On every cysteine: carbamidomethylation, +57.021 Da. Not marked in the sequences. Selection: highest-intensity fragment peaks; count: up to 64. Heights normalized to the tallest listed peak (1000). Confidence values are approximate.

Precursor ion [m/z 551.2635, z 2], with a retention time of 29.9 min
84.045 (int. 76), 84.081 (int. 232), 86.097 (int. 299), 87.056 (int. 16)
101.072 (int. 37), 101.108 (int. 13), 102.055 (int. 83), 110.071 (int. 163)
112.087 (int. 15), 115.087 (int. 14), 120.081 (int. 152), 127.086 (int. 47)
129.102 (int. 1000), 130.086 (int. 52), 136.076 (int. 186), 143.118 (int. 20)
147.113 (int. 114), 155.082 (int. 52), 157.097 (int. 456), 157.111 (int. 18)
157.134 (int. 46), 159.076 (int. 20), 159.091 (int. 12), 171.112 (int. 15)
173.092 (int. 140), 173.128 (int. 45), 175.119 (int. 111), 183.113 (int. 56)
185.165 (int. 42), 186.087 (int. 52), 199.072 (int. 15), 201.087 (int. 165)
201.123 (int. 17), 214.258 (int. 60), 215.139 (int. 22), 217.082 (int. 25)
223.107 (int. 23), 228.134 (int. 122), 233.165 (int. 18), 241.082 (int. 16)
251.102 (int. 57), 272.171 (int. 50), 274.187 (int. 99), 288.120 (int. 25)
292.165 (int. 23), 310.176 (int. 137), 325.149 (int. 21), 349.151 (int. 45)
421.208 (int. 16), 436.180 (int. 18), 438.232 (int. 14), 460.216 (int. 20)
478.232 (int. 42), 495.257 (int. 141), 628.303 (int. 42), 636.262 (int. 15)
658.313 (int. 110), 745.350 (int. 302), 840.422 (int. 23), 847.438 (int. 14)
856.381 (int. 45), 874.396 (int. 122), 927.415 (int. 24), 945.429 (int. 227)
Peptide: GVAESYGQYK, almost certain
PTMs: none; Formula: C49H72N12O17; Monoisotopic mass: 1100.5138 Da; Bonds covered: 8 of 9; Protein match: V-type proton ATPase subunit (DPMN_193103, A0A9D4B7X2); Protein positions: 266-275; Protein's organism: Dreissena polymorpha; Residues whose order the peaks leave open: G1-V2
Marked peaks:
| m/z | ion |
|---|---|
| 129.102 | a2 |
| 157.097 | b2 |
| 745.350 | y6 |
| 84.081 | immonium K-17 |
| 945.429 | y8 |
| 136.076 | immonium Y |
| 201.087 | int AE |
| 495.257 | y4 |
| 173.092 | int AE-28 |
| 310.176 | y2 |
| 874.396 | y7 |
| 228.134 | b3 |
| 147.113 | y1 |
| 658.313 | y5 |
| 102.055 | immonium E |
| 84.045 | immonium E-18 |
| 251.102 | int SY |
| 186.087 | int GQ |
| 130.086 | y1-17 |
| 349.151 | int YGQ |
| 856.381 | y7-18 |
| 478.232 | y4-17 |
| 101.072 | immonium Q |
| 217.082 | int ES |
| 288.120 | int AES |
| 927.415 | y8-18 |
| 292.165 | y2-18 |
| 223.107 | int SY-28 |
| 143.118 | int VA-28 |
| 436.180 | int SYGQ |
| 421.208 | y3-17 |
| 199.072 | int ES-18 |
| 171.112 | int VA |
| 438.232 | y3 |
| 101.108 | immonium K |

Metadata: Derived from Dreissena polymorpha. The proteins had been digested by trypsin. Instrument for these spectra: Q Exactive.